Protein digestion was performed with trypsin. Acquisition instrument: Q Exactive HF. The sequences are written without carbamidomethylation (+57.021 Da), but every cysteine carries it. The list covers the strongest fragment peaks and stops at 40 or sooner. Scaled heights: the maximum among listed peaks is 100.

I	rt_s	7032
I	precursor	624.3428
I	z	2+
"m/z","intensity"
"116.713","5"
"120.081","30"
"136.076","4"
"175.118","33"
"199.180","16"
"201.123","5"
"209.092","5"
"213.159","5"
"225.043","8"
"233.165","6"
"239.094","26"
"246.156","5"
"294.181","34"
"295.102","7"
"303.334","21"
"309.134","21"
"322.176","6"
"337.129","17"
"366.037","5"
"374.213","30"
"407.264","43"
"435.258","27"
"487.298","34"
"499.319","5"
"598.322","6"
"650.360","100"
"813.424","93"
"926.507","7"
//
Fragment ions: 136.076 = Y immonium, 175.118 = y1, 209.092 = b2, 246.156 = y2, 294.181 = a3, 322.176 = b3, 374.213 = y4, 407.264 = a4, 435.258 = b4, 487.298 = y5, 598.322 = b5, 650.360 = y6, 813.424 = y7, 926.507 = y8
Best hit: [-17.0265]-QPLLYYLGAAR 99%
Formula: C60H90N14O15 | Calculated monoisotopic mass: 1246.6710 Da | Precursor mass error: +0.0 ppm | Backbone bonds with an ion: 8 of 10 | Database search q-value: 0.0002